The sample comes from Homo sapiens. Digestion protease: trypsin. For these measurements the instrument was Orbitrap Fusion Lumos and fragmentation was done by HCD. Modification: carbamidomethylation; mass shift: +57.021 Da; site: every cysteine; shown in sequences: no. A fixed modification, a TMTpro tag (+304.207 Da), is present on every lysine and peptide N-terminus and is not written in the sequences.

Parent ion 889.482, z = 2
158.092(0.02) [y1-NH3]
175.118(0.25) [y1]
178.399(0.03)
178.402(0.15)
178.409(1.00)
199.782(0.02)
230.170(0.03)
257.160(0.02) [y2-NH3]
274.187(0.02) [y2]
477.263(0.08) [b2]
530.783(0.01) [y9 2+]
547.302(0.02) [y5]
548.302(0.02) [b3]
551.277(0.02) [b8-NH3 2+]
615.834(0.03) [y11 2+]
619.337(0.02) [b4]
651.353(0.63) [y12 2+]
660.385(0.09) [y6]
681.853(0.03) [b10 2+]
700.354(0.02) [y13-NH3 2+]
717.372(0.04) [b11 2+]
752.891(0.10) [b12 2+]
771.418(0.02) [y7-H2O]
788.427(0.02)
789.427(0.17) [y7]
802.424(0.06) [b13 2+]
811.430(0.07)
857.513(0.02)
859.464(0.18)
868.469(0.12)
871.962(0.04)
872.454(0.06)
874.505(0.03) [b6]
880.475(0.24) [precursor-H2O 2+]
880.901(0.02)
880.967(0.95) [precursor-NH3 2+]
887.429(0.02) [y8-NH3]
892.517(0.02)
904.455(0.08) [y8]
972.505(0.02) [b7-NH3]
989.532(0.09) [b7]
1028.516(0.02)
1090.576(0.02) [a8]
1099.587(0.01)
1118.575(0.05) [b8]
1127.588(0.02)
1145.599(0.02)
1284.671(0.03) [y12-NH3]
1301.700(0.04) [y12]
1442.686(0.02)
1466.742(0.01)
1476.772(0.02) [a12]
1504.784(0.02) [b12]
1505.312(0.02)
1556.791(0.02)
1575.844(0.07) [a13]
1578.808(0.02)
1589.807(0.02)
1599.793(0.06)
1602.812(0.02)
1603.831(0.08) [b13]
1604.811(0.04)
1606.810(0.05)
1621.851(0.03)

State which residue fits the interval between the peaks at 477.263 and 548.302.
The distance between the peaks is 71.039, which fits the residue mass of alanine (A), 71.037.

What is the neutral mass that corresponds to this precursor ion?
The expression (m/z − 1.00728) × 2 evaluates to 1776.949 Da.

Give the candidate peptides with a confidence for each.
GDAAVRDELMAAVR
Confidence: 0.99

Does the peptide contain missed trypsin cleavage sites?
1; cleavage was missed after R6.

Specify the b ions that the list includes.
b2, b3, b4, b6, b7, b8, b10, b11, b12 and b13.

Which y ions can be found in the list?
y1, y2, y5, y6, y7, y8, y9, y11 and y12.

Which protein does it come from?
26S proteasome non-ATPase regulatory subunit 6 (PSMD6, Q15008), residues 33 to 46.